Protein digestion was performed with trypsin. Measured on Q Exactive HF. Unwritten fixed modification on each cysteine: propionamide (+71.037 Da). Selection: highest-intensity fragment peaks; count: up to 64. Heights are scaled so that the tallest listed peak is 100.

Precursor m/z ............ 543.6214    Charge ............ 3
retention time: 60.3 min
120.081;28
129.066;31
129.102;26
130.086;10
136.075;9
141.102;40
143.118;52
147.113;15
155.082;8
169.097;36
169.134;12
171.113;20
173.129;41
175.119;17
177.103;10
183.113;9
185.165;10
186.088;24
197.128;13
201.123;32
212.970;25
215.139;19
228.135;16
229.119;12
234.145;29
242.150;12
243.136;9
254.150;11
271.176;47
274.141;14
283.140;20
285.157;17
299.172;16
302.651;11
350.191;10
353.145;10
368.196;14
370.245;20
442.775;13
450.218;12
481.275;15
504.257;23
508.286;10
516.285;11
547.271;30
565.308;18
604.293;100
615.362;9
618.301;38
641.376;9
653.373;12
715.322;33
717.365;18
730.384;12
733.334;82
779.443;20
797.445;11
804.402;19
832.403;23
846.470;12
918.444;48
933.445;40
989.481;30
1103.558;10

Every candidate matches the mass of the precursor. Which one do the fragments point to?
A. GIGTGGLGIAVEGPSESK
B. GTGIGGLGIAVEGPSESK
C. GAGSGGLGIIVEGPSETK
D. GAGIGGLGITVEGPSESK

Choice D (GAGIGGLGITVEGPSESK). Matching the b and y ions to the spectrum gives 12 for A, 10 for B, 5 for C and 15 for D.

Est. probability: 99%
Annotation:
147.113 y1
234.145 y2
450.218 y4
547.271 y5
274.141 y5^2
604.293 y6
302.651 y6^2
733.334 y7
832.403 y8
933.445 y9
1103.558 y11
129.066 b2
186.088 b3
299.172 b4
797.445 b10
129.102 y1-18
130.086 y1-17
715.322 y7-18
508.286 b7-18
565.308 b8-18
779.443 b10-18
271.176 a4
228.135 internal-GIG
242.150 internal-AGI
285.157 internal-GIGG